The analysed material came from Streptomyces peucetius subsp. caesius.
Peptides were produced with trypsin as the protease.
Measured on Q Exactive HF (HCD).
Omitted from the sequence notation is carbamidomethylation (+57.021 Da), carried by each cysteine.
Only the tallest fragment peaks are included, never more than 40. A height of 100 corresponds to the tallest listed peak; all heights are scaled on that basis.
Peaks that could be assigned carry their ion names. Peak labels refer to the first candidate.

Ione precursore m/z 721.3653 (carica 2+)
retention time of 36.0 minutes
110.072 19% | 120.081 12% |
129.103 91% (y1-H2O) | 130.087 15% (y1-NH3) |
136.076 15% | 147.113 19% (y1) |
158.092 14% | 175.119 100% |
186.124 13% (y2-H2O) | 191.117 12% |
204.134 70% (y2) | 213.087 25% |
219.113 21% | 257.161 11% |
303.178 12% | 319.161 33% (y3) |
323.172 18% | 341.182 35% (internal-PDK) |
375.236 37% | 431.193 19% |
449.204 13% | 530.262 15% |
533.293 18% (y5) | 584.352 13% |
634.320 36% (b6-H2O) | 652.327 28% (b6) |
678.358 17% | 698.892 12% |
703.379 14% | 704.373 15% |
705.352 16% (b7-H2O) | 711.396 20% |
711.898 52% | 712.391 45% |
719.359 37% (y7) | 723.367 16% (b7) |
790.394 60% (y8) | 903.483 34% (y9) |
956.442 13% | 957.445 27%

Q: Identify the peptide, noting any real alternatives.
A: (-17.03)-QSPDKLAGETLDGK
Posterior probability: 0.99
Alternative assignments: none in contention